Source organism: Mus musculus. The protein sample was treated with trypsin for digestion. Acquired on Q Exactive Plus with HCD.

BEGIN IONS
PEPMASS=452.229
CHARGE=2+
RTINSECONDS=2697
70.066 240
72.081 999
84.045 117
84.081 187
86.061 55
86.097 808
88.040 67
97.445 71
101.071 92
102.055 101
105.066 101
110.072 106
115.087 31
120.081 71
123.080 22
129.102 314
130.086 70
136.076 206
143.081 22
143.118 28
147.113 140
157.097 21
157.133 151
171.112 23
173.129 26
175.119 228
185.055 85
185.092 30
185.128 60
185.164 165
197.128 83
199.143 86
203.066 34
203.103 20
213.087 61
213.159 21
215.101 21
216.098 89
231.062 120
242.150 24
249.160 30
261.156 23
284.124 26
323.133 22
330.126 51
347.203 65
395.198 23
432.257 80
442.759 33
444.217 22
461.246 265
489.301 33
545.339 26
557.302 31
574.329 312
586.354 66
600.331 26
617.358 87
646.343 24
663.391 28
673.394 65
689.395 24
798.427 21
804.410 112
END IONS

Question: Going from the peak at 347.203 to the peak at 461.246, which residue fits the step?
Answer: The spacing of 114.043 matches asparagine (N), whose residue mass is 114.043.

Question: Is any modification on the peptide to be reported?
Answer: The answer is no.

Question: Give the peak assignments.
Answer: 175.119 (y1 +R) | 347.203 (y3 +TA) | 461.246 (y4 +N) | 574.329 (y5 +L) | 673.394 (y6 +V) | 231.062 (b2 +DD) | 330.126 (b3 +V) | 444.217 (y4-17) | 557.302 (y5-17) | 88.040 (a1) | 203.066 (a2) | 185.164 (internal-VL-28) | 213.159 (internal-VL) | 215.101 (internal-DV) | 216.098 (internal-NT) | 72.081 (immonium V) | 86.097 (immonium L/I)

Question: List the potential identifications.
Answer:
1. DDVLNTAR: 99%

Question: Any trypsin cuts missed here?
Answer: The peptide contains none.

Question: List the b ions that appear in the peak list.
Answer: b2 and b3.

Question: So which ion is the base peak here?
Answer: m/z 72.081: immonium V, the immonium ion of valine.